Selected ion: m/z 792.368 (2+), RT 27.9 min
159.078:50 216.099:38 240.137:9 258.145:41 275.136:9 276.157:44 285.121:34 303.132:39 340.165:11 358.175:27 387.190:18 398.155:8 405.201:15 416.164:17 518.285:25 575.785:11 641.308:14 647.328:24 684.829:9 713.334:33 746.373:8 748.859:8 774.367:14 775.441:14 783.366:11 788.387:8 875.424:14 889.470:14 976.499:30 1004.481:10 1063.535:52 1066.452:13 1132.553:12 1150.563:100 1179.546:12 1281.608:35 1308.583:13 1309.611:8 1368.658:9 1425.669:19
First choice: SAGSMSSSNKELEEK
Confidence in the match: 99%
Modified residues: none; Elemental formula: C62H106N18O28S; Calculated mass: 1582.7145 Da; Matched intensity: 84%; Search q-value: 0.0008; Source protein: Low molecular mass lipoprotein 4 (LP4, Q00801); Protein's organism: Bombyx mori; Termini: one end was not made by the enzyme; Residues the ladder does not order: N9-K10, E14-K15
Ion assignments: 159.08 b2 | 216.10 b3 | 258.15 y2-H2O | 275.14 a4 | 276.16 y2 | 285.12 b4-H2O | 303.13 b4 | 387.19 y3-H2O | 405.20 y3 | 416.16 b5-H2O | 518.29 y4 | 575.79 y10 2+ | 641.31 y11 2+ | 647.33 y5 | 684.83 y12 2+ | 713.33 y13 2+ | 748.86 y14 2+ | 783.37 precursor-H2O 2+ | 889.47 y7 | 976.50 y8 | 1063.54 y9 | 1066.45 b11 | 1132.55 y10-H2O | 1150.56 y10 | 1179.55 b12 | 1281.61 y11 | 1308.58 b13 | 1425.67 y13

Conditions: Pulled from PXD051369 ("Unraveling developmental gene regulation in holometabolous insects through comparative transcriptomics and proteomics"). The sample under study is from Bombyx mori. Sample details: material: whole animal; time: egg, freshly laid (white); stage: egg. Digestion enzyme: trypsin. MS instrument: Orbitrap Exploris 480 | fragmentation: HCD.